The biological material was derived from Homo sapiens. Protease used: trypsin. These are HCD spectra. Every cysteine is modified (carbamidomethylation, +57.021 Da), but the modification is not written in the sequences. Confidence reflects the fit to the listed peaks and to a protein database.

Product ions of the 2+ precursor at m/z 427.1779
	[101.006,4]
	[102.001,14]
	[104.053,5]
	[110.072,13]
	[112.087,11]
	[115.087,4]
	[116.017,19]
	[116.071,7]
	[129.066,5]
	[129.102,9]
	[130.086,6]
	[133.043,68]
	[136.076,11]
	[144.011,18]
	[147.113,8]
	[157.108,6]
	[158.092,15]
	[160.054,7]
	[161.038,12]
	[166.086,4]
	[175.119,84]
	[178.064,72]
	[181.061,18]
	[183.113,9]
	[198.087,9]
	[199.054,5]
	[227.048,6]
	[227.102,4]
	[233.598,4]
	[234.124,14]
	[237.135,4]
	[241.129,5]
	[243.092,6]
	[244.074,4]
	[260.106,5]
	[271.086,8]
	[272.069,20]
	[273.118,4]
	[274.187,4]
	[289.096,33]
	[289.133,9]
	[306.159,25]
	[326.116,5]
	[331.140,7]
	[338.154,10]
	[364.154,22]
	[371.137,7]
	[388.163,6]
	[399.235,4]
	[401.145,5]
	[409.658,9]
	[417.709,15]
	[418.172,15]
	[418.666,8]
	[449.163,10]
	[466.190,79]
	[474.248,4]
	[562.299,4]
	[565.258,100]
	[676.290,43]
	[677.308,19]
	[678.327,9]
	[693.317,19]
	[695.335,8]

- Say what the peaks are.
  y1	175.119
y2	306.159
y3	466.190
y4	565.258
y5	693.317
b2	289.096
b3	388.163
y1-H2O	157.108
y1-NH3	158.092
y2-NH3	289.133
y3-NH3	449.163
y5-NH3	676.290
b2-H2O	271.086
b2-NH3	272.069
b3-NH3	371.137
a1	133.043
precursor-H2O²⁺	418.172
precursor-NH3²⁺	418.666
internal-VC	260.106
immonium M	104.053
immonium R-NH3	112.087

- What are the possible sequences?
  1) CQVCMR	almost certain